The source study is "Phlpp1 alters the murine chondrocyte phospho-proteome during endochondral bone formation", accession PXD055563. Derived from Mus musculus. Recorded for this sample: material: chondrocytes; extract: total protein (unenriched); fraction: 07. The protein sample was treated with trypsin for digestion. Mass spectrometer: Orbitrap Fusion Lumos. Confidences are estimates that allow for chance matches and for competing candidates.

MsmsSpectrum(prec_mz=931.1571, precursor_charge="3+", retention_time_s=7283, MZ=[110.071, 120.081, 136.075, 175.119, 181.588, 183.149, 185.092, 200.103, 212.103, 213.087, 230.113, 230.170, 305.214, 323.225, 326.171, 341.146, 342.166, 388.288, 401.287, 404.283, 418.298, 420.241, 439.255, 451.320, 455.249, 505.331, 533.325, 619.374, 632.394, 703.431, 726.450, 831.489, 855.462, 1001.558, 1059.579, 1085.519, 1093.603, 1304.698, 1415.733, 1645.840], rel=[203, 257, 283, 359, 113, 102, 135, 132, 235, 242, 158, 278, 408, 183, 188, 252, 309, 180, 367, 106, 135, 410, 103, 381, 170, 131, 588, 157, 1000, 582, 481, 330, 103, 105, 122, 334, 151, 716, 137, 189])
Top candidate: [TMTpro]-DLVAQTSQPDQPNYGFPLDLLR
Estimated confidence: 90%
Next best: none found
Modifications: a TMTpro tag on the N-terminus; Precursor error: -0.7 ppm; Intensity explained: 72%; Cleavages seen: 10 of 21; Source protein: Protein FAM91A1 (Fam91a1, Q3UVG3); Position in protein: 457-478; Taxon: Mus musculus; Precursor neutral mass: 2790.449 Da; Stretches of unproven order: T6-Q11, P12-N13, Y14-F16, P17-D19
Fragment matches:
632.394: b3
1304.698: y11
533.325: b2
703.431: b4
726.450: y6
420.241: b1
305.214: intact tag
401.287: y3
175.119: y1
831.489: b5
136.075: Imm-Y
120.081: Imm-F
341.146: internal QPD
213.087: internal PD
212.103: internal PN
326.171: internal PLD
230.113: internal QT
1093.603: y9
1415.733: y12-NH3
185.092: internal PD-CO
200.103: internal AQ
505.331: a2
1001.558: b7-H2O
439.255: internal PLDL